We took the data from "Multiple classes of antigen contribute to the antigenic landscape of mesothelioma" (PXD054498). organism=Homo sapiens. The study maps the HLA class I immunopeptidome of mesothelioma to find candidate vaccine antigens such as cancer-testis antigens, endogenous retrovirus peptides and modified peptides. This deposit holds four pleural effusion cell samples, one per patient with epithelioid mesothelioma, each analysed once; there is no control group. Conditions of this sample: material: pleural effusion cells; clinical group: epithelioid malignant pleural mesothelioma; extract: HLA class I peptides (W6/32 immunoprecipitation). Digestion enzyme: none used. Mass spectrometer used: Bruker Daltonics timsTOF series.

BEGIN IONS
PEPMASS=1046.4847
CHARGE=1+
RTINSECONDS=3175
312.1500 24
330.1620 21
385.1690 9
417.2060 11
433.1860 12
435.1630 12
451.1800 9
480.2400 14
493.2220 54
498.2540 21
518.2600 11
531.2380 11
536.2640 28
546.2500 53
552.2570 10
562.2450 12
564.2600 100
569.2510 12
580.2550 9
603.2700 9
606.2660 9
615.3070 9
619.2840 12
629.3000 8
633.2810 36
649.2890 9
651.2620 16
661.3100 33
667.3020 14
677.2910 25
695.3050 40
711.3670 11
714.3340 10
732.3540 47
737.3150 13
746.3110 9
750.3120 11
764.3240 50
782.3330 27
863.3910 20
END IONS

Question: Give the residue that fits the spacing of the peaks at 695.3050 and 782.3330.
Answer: It works out to 87.0280, which fits serine (S) (residue mass 87.0320).

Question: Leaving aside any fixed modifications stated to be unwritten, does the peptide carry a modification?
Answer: Negative.

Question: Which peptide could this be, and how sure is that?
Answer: DTIYAMSVF - secure

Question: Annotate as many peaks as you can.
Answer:
330.1620  b3
493.2220  b4
536.2640  a5
546.2500  b5-18
564.2600  b5
667.3020  a6
677.2910  b6-18
695.3050  b6
764.3240  b7-18
782.3330  b7
863.3910  b8-18

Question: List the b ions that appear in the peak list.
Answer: b3, b4, b5, b6 and b7.

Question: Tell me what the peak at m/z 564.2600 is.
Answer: Peak m/z 564.2600 -> b5: the first 5 residues (DTIYA), charge 1+.